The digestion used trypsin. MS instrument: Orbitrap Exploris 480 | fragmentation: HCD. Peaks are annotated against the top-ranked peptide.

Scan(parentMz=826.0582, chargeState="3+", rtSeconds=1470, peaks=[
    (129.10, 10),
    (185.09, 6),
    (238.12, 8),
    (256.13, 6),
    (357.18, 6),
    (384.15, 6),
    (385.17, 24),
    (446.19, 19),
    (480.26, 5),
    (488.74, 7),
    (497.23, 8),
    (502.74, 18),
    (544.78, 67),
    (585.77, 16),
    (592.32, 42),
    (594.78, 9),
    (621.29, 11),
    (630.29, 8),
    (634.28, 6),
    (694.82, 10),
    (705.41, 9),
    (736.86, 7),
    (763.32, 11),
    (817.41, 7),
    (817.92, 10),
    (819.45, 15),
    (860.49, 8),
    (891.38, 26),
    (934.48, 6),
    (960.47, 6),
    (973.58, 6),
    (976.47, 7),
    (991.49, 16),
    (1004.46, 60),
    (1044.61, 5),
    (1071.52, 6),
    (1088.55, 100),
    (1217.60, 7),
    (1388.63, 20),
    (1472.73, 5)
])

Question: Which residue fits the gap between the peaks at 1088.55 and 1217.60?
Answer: With a residue mass of 129.04, glutamate (E) matches the gap of 129.05.

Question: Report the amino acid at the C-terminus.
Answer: The residue is arginine (R).

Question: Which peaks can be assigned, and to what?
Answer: 1088.55: y10 | 544.78: y10^2 | 1004.46: b8 | 592.32: y5 | 891.38: b7 | 385.17: internal PSAE | 1388.63: b12 | 446.19: b7^2 | 502.74: b8^2 | 991.49: y9 | 585.77: b10-18^2 | 819.45: y7 | 621.29: b11-18^2 | 763.32: b6 | 694.82: b12^2 | 705.41: y6 | 594.78: b10^2 | 630.29: b11^2 | 238.12: internal PSA-18 | 976.47: a8 | 736.86: y14^2 | 1217.60: y11 | 256.13: internal PSA | 934.48: y8 | 634.28: b5 | 384.15: internal PGDN | 1071.52: y10-17 | 185.09: internal PS | 1472.73: y14

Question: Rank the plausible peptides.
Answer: VEMHHEQLPSAEPGDNIGFNVR
Match confidence: 90%

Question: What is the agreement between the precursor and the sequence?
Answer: The computed m/z is 826.0606; the error is therefore -3.0 ppm.